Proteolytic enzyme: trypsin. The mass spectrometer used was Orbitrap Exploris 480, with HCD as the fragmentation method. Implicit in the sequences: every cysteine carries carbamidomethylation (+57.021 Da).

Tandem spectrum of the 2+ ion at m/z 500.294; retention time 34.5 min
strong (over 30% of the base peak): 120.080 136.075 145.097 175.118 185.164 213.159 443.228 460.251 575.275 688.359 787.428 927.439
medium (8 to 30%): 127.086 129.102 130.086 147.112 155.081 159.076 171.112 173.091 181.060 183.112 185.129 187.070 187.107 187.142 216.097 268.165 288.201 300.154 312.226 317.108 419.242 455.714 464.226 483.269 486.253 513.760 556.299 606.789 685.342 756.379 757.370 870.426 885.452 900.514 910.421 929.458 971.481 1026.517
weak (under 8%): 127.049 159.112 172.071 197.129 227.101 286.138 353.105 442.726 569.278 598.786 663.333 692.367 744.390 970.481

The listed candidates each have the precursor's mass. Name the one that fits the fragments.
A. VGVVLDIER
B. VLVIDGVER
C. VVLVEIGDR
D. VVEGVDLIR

Candidate B.

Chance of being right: 99%
Matched peaks:
m/z 175.118: y1
m/z 460.251: y4
m/z 575.275: y5
m/z 688.359: y6
m/z 787.428: y7
m/z 900.514: y8
m/z 213.159: b2
m/z 312.226: b3
m/z 185.164: a2
m/z 286.138: internal IDG